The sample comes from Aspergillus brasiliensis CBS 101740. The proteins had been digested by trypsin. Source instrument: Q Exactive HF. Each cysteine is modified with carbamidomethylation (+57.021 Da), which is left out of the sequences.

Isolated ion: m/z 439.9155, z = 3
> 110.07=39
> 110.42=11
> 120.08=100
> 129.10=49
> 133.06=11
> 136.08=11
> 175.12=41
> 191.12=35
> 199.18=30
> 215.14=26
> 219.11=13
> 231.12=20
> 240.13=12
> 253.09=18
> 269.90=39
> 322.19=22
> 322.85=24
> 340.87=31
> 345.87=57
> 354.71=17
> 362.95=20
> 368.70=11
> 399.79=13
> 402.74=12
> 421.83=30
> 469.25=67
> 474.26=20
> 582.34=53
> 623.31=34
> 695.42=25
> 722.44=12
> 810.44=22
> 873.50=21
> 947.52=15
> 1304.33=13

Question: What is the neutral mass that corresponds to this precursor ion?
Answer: It comes to 1316.725 Da, via (m/z − 1.00728) × 3.

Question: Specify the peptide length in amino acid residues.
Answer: Residues: 10.

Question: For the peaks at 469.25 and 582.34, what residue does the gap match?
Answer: The peaks are 113.09 apart, matching leucine or isoleucine (L/I) with residue mass 113.08.

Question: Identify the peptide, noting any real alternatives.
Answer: LEKHDLIFFR
ID confidence: 0.99
Other contenders: none

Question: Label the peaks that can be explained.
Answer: 110.07 (immonium H), 120.08 (immonium F), 175.12 (y1), 215.14 (a2), 253.09 (internal HD), 322.19 (y2), 368.70 (b6++), 469.25 (y3), 474.26 (y7++), 582.34 (y4), 623.31 (b5), 695.42 (y5), 810.44 (y6), 947.52 (y7)

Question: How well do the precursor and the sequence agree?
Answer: Expected m/z 439.9153; deviation +0.4 ppm.

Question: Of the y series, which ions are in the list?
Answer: y1, y2, y3, y4, y5, y6 and y7.